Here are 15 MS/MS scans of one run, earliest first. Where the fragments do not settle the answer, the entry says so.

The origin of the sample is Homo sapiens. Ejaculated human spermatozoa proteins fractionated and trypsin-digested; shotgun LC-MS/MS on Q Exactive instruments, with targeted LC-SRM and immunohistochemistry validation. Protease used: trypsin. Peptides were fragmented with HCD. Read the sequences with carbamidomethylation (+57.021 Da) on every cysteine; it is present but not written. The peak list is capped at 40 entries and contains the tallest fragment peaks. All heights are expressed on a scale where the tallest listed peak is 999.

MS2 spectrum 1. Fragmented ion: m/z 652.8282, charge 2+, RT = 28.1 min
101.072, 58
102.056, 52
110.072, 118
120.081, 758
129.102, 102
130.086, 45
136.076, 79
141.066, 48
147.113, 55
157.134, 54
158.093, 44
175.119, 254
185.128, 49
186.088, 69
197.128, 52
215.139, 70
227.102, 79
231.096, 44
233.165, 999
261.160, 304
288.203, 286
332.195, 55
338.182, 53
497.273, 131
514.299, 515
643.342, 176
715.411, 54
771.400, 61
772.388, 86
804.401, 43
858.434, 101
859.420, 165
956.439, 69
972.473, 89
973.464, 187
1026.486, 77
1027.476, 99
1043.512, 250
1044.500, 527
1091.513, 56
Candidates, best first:
#1 FIANSQ(deam)EPEIR - 0.85
#2 FIAN(deam)SQEPEIR - 0.10
Too few site-determining ions to place the modification firmly.
Peaks accounted for (best match): 102.06 [imm(E)], 120.08 [imm(F)], 157.13 [int IA-CO], 158.09 [y1-NH3], 175.12 [y1], 185.13 [int IA], 186.09 [int AN], 227.10 [int EP], 233.17 [a2], 261.16 [b2], 288.20 [y2], 332.20 [b3], 497.27 [y4-NH3], 514.30 [y4], 643.34 [y5], 772.39 [y6], 859.42 [y7], 956.44 [y8-NH3], 973.46 [y8], 1026.49 [y9-H2O], 1027.48 [y9-NH3], 1044.50 [y9]

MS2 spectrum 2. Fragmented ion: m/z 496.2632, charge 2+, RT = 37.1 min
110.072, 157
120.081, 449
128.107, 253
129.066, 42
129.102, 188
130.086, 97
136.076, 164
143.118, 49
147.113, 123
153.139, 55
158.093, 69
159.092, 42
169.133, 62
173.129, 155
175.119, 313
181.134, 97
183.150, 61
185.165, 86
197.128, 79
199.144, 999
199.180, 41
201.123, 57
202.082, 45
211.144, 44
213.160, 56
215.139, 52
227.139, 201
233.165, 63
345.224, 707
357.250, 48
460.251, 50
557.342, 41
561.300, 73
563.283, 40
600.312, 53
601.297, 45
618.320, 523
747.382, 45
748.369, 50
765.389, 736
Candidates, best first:
#1 (ac)-ALFGTDGIR - 0.99
Peaks accounted for: 120.08 [imm(F)], 158.09 [y1-NH3], 175.12 [y1], 199.14 [a2], 227.14 [b2], 345.22 [y3], 460.25 [y4], 561.30 [y5], 600.31 [y6-H2O], 601.30 [y6-NH3], 618.32 [y6], 747.38 [y7-H2O], 748.37 [y7-NH3], 765.39 [y7]

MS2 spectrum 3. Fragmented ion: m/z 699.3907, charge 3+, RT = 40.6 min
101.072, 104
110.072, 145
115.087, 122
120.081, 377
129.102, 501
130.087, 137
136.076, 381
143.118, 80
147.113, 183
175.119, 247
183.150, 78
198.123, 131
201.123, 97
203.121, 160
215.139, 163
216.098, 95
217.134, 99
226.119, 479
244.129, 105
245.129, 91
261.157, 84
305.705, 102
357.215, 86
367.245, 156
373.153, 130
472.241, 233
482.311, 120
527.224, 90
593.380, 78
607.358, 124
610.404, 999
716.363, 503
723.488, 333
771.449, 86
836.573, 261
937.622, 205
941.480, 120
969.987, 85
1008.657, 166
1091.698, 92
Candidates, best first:
#1 KDIDPFPQM(ox)ATLLPLRPK - 0.99
Peaks accounted for: 101.07 [imm(Q)], 120.08 [imm(F)], 129.10 [y1-H2O], 130.09 [y1-NH3], 147.11 [y1], 215.14 [int TL], 217.13 [int PF-CO], 226.12 [b2-H2O], 244.13 [b2], 245.13 [int PF], 305.71 [y5^2], 357.22 [b3], 367.25 [int PLR], 373.15 [int PQM(ox)], 472.24 [b4], 593.38 [y5-NH3], 610.40 [y5], 716.36 [b6], 723.49 [y6], 836.57 [y7], 937.62 [y8], 941.48 [b8], 1008.66 [y9], 1091.70 [y10-CH4SO]

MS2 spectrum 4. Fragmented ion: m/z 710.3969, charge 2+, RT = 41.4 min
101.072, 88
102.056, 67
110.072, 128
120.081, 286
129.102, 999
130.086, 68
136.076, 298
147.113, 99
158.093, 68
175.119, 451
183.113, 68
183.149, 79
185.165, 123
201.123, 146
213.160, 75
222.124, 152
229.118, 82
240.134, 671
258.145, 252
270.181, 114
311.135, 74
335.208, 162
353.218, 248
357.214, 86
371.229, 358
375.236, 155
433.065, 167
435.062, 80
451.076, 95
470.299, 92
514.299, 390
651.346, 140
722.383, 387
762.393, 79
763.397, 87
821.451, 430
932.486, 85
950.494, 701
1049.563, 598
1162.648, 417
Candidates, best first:
#1 EKLVEVAFESLR - 0.99
Peaks accounted for: 102.06 [a1], 120.08 [imm(F)], 158.09 [y1-NH3], 175.12 [y1], 183.11 [int SL-H2O], 185.17 [int LV-CO], 201.12 [int SL], 213.16 [int LV], 229.12 [int VE], 240.13 [b2-H2O], 258.15 [b2], 353.22 [b3-H2O], 371.23 [b3], 375.24 [y3], 470.30 [b4], 651.35 [y5], 722.38 [y6], 821.45 [y7], 932.49 [y8-H2O], 950.49 [y8], 1049.56 [y9], 1162.65 [y10]

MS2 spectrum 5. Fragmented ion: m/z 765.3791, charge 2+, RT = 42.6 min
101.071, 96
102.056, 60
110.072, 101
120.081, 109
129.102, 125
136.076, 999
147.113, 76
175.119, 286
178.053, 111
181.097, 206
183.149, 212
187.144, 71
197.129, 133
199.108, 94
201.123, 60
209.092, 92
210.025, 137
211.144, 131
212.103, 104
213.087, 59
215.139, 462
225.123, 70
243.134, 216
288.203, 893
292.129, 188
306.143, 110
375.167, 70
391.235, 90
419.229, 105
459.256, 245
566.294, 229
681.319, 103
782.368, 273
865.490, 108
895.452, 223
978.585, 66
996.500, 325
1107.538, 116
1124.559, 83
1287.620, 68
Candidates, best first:
#1 Q(deam)LYQTLTDYDIR - 0.99
Peaks accounted for: 101.07 [imm(Q)], 102.06 [a1], 136.08 [imm(Y)], 175.12 [y1], 215.14 [a2], 225.12 [b2-H2O], 243.13 [b2], 288.20 [y2], 292.13 [int YQ], 566.29 [y4], 681.32 [y5], 782.37 [y6], 895.45 [y7], 996.50 [y8], 1107.54 [y9-NH3], 1124.56 [y9], 1287.62 [y10]

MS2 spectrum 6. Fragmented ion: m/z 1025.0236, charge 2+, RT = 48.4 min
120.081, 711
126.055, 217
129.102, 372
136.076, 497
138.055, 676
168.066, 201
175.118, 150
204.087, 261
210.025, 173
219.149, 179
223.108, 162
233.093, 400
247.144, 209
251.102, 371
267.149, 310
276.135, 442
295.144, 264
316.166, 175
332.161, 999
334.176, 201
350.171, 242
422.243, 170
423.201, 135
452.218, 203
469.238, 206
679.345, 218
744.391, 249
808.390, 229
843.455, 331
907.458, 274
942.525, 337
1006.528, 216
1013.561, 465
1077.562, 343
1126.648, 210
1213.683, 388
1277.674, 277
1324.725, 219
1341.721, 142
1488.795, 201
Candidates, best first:
#1 YSVFFQSLAVVEQEM(ox)KK - 0.99
Peaks accounted for: 120.08 [imm(F)], 129.10 [y1-H2O], 136.08 [imm(Y)], 219.15 [int VF-CO], 223.11 [a2], 233.09 [b2-H2O], 247.14 [int VF], 251.10 [b2], 267.15 [int FF-CO], 276.14 [int FQ], 295.14 [int FF], 316.17 [int SVF-H2O], 332.16 [b3-H2O], 334.18 [int SVF], 350.17 [b3], 422.24 [y3], 423.20 [int FFQ], 679.35 [y5], 744.39 [y6-CH4SO], 808.39 [y6], 843.46 [y7-CH4SO], 907.46 [y7], 942.53 [y8-CH4SO], 1006.53 [y8], 1013.56 [y9-CH4SO], 1077.56 [y9], 1126.65 [y10-CH4SO], 1213.68 [y11-CH4SO], 1277.67 [y11]

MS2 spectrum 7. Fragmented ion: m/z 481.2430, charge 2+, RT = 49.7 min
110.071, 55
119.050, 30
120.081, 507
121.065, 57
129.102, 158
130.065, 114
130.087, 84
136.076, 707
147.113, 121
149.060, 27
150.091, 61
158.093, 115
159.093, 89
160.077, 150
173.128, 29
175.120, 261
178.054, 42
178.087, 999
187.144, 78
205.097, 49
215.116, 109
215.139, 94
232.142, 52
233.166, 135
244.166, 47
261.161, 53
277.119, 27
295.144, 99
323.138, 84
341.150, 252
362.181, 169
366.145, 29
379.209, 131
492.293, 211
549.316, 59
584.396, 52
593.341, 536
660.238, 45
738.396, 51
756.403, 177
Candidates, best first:
#1 (ac)-YYTLFGR - 0.99
Peaks accounted for: 120.08 [imm(F)], 136.08 [imm(Y)], 158.09 [y1-NH3], 175.12 [y1], 178.09 [a1], 187.14 [int TL-CO], 205.10 [int FG], 215.12 [y2-NH3], 215.14 [int TL], 232.14 [y2], 233.17 [int LF-CO], 261.16 [int LF], 341.15 [a2], 362.18 [y3-NH3], 379.21 [y3], 492.29 [y4], 593.34 [y5], 738.40 [y6-H2O], 756.40 [y6]

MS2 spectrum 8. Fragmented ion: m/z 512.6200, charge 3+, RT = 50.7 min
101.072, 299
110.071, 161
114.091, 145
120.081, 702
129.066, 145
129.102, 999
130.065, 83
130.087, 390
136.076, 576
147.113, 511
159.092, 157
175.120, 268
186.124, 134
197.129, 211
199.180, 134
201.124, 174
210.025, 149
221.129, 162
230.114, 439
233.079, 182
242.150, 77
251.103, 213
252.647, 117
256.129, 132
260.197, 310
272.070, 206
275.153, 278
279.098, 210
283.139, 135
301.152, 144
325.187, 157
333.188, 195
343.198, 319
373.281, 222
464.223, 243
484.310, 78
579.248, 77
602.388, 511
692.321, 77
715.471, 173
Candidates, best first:
#1 GKDYLDQLTQILK isolated at M+1 - 0.90
Peaks accounted for: 101.07 [imm(Q)], 129.10 [y1-H2O], 130.09 [y1-NH3], 136.08 [imm(Y)], 147.11 [y1], 186.12 [b2], 260.20 [y2], 283.14 [b3-H2O], 301.15 [b3], 325.19 [int QLT-H2O], 343.20 [int QLT], 373.28 [y3], 484.31 [y4-NH3], 602.39 [y5], 692.32 [b6], 715.47 [y6]

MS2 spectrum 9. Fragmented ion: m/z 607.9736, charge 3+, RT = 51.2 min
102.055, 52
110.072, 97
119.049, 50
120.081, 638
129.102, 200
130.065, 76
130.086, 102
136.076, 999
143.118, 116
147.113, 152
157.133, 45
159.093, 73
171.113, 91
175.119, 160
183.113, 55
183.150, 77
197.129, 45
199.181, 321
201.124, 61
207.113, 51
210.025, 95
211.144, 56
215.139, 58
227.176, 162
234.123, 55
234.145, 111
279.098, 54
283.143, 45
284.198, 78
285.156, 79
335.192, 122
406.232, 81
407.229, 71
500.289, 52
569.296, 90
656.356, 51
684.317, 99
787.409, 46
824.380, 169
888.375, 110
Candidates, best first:
#1 ILLGLNFYGM(ox)DYATSK - 0.99
Peaks accounted for: 120.08 [imm(F)], 129.10 [y1-H2O], 130.09 [y1-NH3], 136.08 [imm(Y)], 143.12 [int LG-CO], 147.11 [y1], 159.09 [y3-H2O^2], 171.11 [int LG], 199.18 [a2], 227.18 [b2], 234.15 [y2], 279.10 [int DY], 284.20 [int LLG], 285.16 [y5^2], 335.19 [y3], 406.23 [y4], 569.30 [y5], 684.32 [y6], 824.38 [y8-CH4SO], 888.38 [y8]

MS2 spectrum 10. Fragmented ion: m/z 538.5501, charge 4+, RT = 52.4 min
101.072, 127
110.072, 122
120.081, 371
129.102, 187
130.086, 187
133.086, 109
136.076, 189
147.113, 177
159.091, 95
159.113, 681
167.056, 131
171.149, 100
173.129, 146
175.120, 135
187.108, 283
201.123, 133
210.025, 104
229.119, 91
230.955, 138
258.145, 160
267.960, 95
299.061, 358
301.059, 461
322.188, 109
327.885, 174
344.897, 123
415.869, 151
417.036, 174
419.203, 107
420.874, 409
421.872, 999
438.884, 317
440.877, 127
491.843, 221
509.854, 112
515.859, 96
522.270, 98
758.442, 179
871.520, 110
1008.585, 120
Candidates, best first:
#1 SVASIGNTLNSVHLAVEALQK - 0.90
Peaks accounted for: 101.07 [imm(Q)], 110.07 [imm(H)], 129.10 [y1-H2O], 130.09 [y1-NH3], 147.11 [y1], 159.11 [a2], 187.11 [b2], 258.15 [b3], 322.19 [int HLA], 758.44 [y7], 871.52 [y8], 1008.59 [y9]

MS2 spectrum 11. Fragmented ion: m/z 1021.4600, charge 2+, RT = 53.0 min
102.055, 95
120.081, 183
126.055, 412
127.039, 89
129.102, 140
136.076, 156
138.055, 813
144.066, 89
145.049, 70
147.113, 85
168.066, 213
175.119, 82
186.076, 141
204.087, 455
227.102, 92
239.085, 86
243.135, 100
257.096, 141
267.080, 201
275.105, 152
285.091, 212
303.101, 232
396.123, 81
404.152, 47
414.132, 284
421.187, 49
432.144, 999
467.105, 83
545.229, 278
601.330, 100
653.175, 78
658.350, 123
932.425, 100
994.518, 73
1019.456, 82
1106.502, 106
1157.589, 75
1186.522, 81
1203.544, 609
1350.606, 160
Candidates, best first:
#1 (ac)-EMELFFPSSGGCGPANTAK - 0.90
Peaks accounted for: 102.06 [imm(E)], 120.08 [imm(F)], 129.10 [y1-H2O], 144.07 [a1], 147.11 [y1], 243.14 [int EL], 275.11 [a2], 285.09 [b2-H2O], 303.10 [b2], 404.15 [a3], 414.13 [b3-H2O], 432.14 [b3], 545.23 [b4], 601.33 [y6], 658.35 [y7], 932.43 [y10], 1019.46 [y11], 1186.52 [y13-NH3], 1203.54 [y13], 1350.61 [y14]

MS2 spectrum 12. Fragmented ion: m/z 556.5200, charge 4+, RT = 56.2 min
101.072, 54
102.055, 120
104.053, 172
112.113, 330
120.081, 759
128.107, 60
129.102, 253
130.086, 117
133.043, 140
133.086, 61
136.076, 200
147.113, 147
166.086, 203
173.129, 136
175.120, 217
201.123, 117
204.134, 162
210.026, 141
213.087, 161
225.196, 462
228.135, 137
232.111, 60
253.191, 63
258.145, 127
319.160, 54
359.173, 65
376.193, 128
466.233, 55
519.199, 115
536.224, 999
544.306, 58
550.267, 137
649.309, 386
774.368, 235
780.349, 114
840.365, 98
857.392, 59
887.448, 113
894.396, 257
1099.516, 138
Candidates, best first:
#1 TSNKIDDIETVINMLCNSR - 0.90
Peaks accounted for: 102.06 [imm(E)], 104.05 [imm(M)], 133.04 [imm(C(cam))], 173.13 [int TV-CO], 175.12 [y1], 201.12 [int TV], 228.14 [int IN], 359.17 [y3-NH3], 376.19 [y3], 519.20 [y4-NH3], 536.22 [y4], 544.31 [b5], 550.27 [b10-H2O^2], 649.31 [y5], 774.37 [b7], 780.35 [y6], 887.45 [b8], 894.40 [y7], 1099.52 [b10-H2O]

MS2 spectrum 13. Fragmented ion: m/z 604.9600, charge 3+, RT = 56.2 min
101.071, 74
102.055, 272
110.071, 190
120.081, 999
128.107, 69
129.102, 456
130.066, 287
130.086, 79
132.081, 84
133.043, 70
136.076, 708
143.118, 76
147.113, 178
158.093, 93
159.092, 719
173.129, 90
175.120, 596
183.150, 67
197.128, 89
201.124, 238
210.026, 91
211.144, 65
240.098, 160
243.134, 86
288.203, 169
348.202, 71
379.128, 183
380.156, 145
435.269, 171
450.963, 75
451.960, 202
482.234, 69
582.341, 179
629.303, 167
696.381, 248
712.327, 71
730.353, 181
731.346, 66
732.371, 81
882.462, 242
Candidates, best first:
#1 QQGTLSDAEWNFFLR isolated at M+1 - 0.85
Peaks accounted for: 101.07 [a1], 102.06 [imm(E)], 120.08 [imm(F)], 158.09 [y1-NH3], 159.09 [imm(W)], 173.13 [int LS-CO], 175.12 [y1], 201.12 [int LS], 240.10 [b2-NH3], 288.20 [y2], 435.27 [y3], 582.34 [y4], 696.38 [y5], 712.33 [b7-H2O], 882.46 [y6]

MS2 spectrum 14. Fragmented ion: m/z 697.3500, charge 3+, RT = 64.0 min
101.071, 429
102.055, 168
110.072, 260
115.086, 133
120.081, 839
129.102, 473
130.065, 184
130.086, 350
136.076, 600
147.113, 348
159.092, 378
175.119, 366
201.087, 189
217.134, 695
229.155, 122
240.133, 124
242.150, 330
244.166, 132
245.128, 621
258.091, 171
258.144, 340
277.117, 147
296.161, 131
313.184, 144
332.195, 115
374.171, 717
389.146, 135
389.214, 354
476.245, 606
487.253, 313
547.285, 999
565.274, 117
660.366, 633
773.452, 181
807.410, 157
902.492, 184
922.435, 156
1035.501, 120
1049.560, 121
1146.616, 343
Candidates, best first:
#1 EALQ(deam)SDWLPFELLASGGQK - 0.80
#2 EALQSDWLPFELLASGGQK isolated at M+1 - 0.15
Deamidation and a 13C precursor both add about 1 Da.
Peaks accounted for (best match): 101.07 [imm(Q)], 102.06 [a1], 120.08 [imm(F)], 129.10 [y1-H2O], 130.09 [y1-NH3], 147.11 [y1], 159.09 [imm(W)], 201.09 [b2], 217.13 [int PF-CO], 245.13 [int PF], 258.14 [y2-NH3], 277.12 [int FE], 296.16 [b3-H2O], 332.20 [y3], 374.17 [int PFE], 389.15 [int SDW], 389.21 [y4], 476.25 [y5], 487.25 [int LPFE], 547.29 [y6], 660.37 [y7], 773.45 [y8], 902.49 [y9], 1049.56 [y10], 1146.62 [y11]

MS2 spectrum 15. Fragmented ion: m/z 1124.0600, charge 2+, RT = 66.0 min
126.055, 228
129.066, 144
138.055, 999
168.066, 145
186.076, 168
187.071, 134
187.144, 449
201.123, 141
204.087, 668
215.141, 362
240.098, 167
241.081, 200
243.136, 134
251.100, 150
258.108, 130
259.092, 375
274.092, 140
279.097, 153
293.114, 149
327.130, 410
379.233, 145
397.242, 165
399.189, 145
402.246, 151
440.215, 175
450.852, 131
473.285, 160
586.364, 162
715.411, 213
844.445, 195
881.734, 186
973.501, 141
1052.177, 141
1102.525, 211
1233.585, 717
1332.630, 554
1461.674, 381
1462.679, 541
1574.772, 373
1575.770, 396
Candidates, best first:
#1 TIEQ(deam)SLLEVMEEEELANLR - 0.75
#2 TIEQSLLEVMEEEELANLR isolated at M+1 - 0.20
Deamidation and a 13C precursor both add about 1 Da.
Peaks accounted for (best match): 187.14 [a2], 215.14 [b2], 402.25 [y3], 473.29 [y4], 586.36 [y5], 715.41 [y6], 844.45 [y7], 973.50 [y8], 1102.53 [y9], 1233.59 [y10], 1332.63 [y11], 1461.67 [y12], 1462.68 [y12 iso1], 1574.77 [y13], 1575.77 [y13 iso1]